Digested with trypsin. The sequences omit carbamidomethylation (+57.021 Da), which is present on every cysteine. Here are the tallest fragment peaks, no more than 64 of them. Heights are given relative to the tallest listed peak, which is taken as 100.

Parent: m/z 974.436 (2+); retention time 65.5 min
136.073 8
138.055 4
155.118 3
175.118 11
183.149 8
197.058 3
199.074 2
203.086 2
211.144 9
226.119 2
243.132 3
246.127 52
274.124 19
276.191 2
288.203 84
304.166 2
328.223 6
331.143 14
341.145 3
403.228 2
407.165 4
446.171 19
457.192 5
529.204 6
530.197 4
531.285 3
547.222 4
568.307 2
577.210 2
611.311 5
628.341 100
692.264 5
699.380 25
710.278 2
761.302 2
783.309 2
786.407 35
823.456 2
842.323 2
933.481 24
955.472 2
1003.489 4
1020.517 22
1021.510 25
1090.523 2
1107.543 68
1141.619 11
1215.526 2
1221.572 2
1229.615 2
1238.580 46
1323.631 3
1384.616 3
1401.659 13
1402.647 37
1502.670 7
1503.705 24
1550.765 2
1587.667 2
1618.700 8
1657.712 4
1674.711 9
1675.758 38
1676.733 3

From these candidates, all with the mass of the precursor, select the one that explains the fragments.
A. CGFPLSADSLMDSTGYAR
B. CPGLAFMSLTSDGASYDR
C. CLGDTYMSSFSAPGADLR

Candidate C, CLGDTYMSSFSAPGADLR. Tally of matched b and y ions: 2 for A, 1 for B and 19 for C.

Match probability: 99%
Peak labels:
mz,ion
136.073,Y immonium
175.118,y1
226.119,internal APG
246.127,a2
274.124,b2
288.203,y2
331.143,b3
341.145,internal PGAD
403.228,y3
446.171,b4
529.204,b5-H2O
531.285,y5
547.222,b5
611.311,y6-NH3
628.341,y6
692.264,b6-H2O
699.380,y7
710.278,b6
786.407,y8
933.481,y9
1003.489,y10-NH3
1020.517,y10
1090.523,y11-NH3
1107.543,y11
1221.572,y12-NH3
1238.580,y12
1384.616,y13-NH3
1401.659,y13
1502.670,y14
1657.712,y16-NH3
1674.711,y16